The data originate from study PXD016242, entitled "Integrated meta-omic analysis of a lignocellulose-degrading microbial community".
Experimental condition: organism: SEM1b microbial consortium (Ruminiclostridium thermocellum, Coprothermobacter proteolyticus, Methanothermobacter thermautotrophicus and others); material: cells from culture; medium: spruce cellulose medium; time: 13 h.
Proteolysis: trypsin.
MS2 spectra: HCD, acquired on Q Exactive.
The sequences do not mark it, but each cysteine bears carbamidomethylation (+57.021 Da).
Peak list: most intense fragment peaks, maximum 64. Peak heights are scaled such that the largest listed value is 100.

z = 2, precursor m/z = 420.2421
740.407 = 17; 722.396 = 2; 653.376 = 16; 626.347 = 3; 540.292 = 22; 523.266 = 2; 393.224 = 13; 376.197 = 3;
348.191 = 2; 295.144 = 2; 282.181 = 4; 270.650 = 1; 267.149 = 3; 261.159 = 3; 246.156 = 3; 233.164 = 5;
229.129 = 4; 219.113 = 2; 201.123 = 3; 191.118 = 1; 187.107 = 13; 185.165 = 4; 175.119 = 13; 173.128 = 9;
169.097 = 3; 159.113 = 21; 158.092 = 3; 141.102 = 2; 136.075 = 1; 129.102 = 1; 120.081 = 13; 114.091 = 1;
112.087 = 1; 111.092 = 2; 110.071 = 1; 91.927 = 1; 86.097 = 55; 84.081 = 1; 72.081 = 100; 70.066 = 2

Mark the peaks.
* 175.12 = y1 +R
* 246.16 = y2 +A
* 393.22 = y3 +F
* 540.29 = y4 +F
* 270.65 = y4++
* 653.38 = y5 +L
* 740.41 = y6 +S
* 187.11 = b2 +VS
* 158.09 = y1-NH3
* 229.13 = y2-NH3
* 376.20 = y3-NH3
* 523.27 = y4-NH3
* 722.40 = y6-H2O
* 169.10 = b2-H2O
* 282.18 = b3-H2O
* 159.11 = a2
* 173.13 = int SL-CO
* 191.12 = int FA-CO
* 201.12 = int SL
* 219.11 = int FA
* 233.16 = int LF-CO
* 261.16 = int LF
* 267.15 = int FF-CO
* 295.14 = int FF
* 348.19 = int SLF
* 72.08 = Imm-V
* 86.10 = Imm-L/I
* 112.09 = Imm-R-NH3
* 120.08 = Imm-F

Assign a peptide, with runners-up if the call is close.
VSLFFAR (99%)

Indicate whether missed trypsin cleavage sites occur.
The peptide contains none.

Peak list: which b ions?
b2.